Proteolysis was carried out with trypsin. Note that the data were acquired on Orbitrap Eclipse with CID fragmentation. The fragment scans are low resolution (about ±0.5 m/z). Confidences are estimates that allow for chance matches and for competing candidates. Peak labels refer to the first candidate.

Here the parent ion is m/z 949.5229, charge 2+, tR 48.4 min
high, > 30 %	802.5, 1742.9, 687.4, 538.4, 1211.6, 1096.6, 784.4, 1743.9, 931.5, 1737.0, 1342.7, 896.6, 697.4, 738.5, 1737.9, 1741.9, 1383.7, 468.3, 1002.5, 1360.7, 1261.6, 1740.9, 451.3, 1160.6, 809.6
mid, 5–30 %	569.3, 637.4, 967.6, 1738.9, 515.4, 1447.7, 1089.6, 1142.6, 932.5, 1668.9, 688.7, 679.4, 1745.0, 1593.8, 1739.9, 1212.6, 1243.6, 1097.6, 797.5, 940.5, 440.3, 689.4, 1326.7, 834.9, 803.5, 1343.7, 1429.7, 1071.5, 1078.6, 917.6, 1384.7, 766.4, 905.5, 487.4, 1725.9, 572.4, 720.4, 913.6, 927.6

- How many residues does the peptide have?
  Its length is 13 residues.

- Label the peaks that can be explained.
  - y_1 +K[TMTpro], 451.3
- y_2 +S, 538.4
- y_3 +V, 637.4
- y_4 +T, 738.5
- y_5 +A, 809.6
- y_6 +S, 896.6
- y_7 +A, 967.6
- y_8 +E, 1096.6
- y_9 +D, 1211.6
- y_10 +D, 1326.7
- y_11 +G, 1383.7
- b_2 +[TMTpro]-PL, 515.4
- b_3 +G, 572.4
- b_4 +D, 687.4
- b_5 +D, 802.5
- b_6 +E, 931.5
- b_7 +A, 1002.5
- b_8 +S, 1089.6
- b_9 +A, 1160.6
- b_10 +T, 1261.6
- b_11 +V, 1360.7
- b_12 +S, 1447.7
- y_8-H2O, 1078.6
- b_5-H2O, 784.4
- b_6-H2O, 913.6
- b_8-H2O, 1071.5
- b_9-H2O, 1142.6
- b_10-H2O, 1243.6
- b_11-H2O, 1342.7
- b_12-H2O, 1429.7
- a_2, 487.4
- precursor-H2O 2+, 940.5
- b_5 13C, 803.5
- b_6 13C, 932.5
- y_8 13C, 1097.6
- y_9 13C, 1212.6
- b_11-H2O 13C, 1343.7
- y_11 13C, 1384.7

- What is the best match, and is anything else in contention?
  [TMTpro]-PLGDDEASATVSK[TMTpro]
Reliability: confident
Alternative assignments: none